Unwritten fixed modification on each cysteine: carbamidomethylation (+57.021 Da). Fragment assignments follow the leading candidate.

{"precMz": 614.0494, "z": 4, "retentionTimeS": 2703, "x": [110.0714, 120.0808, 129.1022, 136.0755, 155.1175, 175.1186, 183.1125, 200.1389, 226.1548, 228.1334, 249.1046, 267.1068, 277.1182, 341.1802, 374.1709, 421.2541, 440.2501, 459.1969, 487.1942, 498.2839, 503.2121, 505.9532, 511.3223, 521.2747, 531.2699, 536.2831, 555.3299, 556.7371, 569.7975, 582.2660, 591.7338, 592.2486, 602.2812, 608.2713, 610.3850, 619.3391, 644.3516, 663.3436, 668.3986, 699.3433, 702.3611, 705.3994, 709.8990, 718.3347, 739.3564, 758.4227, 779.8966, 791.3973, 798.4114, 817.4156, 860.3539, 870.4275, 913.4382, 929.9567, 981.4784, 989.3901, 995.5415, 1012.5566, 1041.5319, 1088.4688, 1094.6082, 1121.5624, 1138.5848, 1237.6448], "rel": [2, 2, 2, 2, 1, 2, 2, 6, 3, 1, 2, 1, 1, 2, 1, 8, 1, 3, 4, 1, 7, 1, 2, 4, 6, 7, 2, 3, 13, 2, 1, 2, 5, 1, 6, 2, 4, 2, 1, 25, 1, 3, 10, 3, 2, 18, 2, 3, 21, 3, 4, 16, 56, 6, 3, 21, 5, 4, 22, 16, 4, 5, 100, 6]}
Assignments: 1138.5848 = y9; 913.4382 = y7; 699.3433 = y5; 1041.5319 = y8; 798.4114 = y6; 870.4275 = y14^2; 569.7975 = y9^2; 421.2541 = y3; 503.2121 = int. PEFE; 536.2831 = y4; 929.9567 = y15-H2O^2; 200.1389 = a2; 1237.6448 = y10; 1121.5624 = y9-NH3; 602.2812 = int. PEFEV; 521.2747 = y8^2; 487.1942 = int. GYEH; 226.1548 = int. PK; 718.3347 = int. PKDVYD; 136.0755 = imm Y; 120.0808 = imm F; 175.1186 = y1; 341.1802 = int. PKD; 110.0714 = imm H; 374.1709 = int. PEF; 440.2501 = int. VPKD; 267.1068 = int. EH; 228.1334 = b2; 277.1182 = int. EF
Putative IDs:
  NLGYEHPEFEVPKDVYDVFR - confident, 99%
Mods: none
Monoisotopic mass: 2452.1699 Da
Precursor error: -0.6 ppm
Matched intensity: 70%
Source protein: Transketolase (PPAR00522_LOCUS13317, A0A7S0V5K1)
Position in protein: 332-351
Neutral mass: 2452.168 Da
Order taken from the database: N1-L2, G3-H6, P7-E10, V18-F19

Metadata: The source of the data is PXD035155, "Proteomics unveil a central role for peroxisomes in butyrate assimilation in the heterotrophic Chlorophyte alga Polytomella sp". Organism of origin: Polytomella sp. SAG 198.80. Sample details: strain: SAG 198.80; material: cells; medium: HBP medium with butyrate (1 gC/L); time: exponential growth phase. Protein digestion was performed with trypsin. Acquisition instrument: Q Exactive HF.